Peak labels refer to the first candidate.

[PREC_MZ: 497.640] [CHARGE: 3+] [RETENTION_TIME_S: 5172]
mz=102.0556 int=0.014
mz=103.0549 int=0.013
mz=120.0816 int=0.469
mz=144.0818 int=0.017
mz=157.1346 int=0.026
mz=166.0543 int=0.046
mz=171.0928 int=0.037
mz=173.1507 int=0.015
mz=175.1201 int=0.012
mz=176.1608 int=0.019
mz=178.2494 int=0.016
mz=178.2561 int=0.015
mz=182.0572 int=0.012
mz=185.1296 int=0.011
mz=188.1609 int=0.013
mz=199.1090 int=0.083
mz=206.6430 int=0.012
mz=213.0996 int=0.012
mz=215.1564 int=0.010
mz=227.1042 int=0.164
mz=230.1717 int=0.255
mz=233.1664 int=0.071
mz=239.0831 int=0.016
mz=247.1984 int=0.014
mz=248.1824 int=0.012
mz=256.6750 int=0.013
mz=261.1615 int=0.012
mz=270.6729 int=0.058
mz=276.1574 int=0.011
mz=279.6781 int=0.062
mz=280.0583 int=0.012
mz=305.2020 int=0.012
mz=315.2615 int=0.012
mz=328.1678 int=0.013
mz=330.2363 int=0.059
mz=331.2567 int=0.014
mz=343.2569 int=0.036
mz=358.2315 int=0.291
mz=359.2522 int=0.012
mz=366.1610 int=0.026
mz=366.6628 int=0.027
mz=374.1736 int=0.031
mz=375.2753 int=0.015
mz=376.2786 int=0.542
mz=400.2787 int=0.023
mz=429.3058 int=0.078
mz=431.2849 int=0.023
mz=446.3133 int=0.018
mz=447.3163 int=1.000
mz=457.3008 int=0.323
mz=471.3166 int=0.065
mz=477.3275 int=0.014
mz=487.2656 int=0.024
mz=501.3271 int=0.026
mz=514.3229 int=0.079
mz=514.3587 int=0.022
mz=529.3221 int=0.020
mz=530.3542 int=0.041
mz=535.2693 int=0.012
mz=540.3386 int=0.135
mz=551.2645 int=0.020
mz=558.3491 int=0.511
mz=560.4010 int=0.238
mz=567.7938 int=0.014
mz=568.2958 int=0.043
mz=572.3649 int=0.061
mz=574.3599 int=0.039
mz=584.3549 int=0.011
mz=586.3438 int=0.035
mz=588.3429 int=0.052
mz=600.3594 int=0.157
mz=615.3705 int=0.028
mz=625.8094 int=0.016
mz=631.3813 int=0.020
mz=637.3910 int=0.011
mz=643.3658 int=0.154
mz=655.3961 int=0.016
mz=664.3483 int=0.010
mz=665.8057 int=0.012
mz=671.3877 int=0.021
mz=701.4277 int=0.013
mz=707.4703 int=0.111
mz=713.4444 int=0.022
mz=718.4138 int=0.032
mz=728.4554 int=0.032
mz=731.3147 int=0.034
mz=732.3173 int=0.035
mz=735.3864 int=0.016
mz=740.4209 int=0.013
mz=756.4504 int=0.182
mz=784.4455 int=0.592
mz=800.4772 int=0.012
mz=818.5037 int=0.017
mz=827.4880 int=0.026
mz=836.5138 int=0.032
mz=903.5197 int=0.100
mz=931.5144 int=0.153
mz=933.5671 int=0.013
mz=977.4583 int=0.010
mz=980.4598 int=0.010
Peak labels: y2 447.3163, b5 784.4455, y1 376.2786, b3 558.3491, imm F 120.0816, b2 457.3008, b1 358.2315, cleaved tag 230.1717, y3 560.4010, a5 756.4504, int PE 227.1042, b6 931.5144, b3-H2O 540.3386, y4 707.4703, a6 903.5197, int TP 199.1090, a2 429.3058, int FI-CO 233.1664, a1 330.2363, a3 530.3542, y5 836.5138, int PEF 374.1736, int IA-CO 157.1346, y5-H2O 818.5037, b4 655.3961, imm E 102.0556, y6 933.5671, y1-NH3 359.2522, int FI 261.1615, b4-H2O 637.3910, int IA 185.1296
ID: [+229.1629]-QVTPEFIAK[+229.1629]
Assignment confidence: 99%
Alternative assignments: none
Chemical formula: C64[13C]8H117N13[15N]2O18; Calculated mass: 1489.8910 Da; Share of listed intensity explained: 75%; Bonds covered: 8 of 8; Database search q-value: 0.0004; Source protein: Transcriptional regulator, GntR family (Dhaf_2044, B8FRU3); Taxon: Desulfitobacterium hafniense; Precursor neutral mass: 1489.898 Da; Residues the ladder does not order: none

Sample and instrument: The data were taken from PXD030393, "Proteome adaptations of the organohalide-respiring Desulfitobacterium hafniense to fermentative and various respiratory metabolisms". The sample under study is from Desulfitobacterium hafniense DCB-2. Sample details: strain: DCB-2; material: cells; extract: OFF-Gel peptide fraction; fraction: 07. Protein cleavage by trypsin. The mass spectrometer used was Orbitrap Fusion Lumos, with HCD as the fragmentation method.